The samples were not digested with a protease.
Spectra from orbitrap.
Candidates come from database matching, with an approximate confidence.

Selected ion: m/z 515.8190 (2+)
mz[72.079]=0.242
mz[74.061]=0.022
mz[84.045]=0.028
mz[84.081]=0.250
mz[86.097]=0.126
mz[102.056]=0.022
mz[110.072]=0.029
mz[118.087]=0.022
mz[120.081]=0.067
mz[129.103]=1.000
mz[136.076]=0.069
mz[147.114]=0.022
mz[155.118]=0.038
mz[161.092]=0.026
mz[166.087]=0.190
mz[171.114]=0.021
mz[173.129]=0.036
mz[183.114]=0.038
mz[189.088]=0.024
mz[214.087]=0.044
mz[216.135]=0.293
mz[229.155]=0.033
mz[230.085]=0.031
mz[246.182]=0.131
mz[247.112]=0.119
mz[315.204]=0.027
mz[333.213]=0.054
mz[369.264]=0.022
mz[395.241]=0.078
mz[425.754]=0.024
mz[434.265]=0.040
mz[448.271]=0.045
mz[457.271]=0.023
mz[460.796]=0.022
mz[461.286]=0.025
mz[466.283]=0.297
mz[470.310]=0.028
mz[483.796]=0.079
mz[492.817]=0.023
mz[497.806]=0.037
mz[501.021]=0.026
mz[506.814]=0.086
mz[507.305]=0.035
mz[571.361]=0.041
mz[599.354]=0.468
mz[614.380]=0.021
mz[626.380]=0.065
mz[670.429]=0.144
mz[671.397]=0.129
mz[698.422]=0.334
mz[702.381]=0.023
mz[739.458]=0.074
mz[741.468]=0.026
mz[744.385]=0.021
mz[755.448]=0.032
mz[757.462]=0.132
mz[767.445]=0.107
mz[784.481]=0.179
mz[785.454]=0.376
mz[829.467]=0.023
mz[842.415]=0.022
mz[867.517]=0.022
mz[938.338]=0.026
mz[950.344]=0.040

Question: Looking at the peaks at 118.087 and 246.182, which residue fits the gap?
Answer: Difference 128.095, in line with lysine (K) (residue mass 128.095).

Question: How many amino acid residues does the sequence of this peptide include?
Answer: The peptide has 9 residues.

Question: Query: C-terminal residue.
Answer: Valine [V].

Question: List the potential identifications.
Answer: RVITEVSKV 99%

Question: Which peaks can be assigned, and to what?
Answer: {"imm V": 72.079, "imm T": 74.061, "imm E-H2O": 84.045, "imm K-NH3": 84.081, "imm L/I": 86.097, "imm E": 102.056, "y1": 118.087, "y2-NH3": 229.155, "y2": 246.182, "y3-H2O": 315.204, "y3": 333.213, "b3": 369.264, "b8-H2O++": 448.271, "b4": 470.310, "p-H2O++": 506.814, "p-NH3++": 507.305, "a5": 571.361, "b5": 599.354, "a6": 670.429, "b6": 698.422, "a7": 757.462, "b7-H2O": 767.445, "b7": 785.454}

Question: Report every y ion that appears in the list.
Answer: y1, y2 and y3.

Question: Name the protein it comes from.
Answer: Exostosin-2 (EXT2, Q93063), residues 471 to 479.

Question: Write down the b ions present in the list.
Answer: b3, b4, b5, b6 and b7.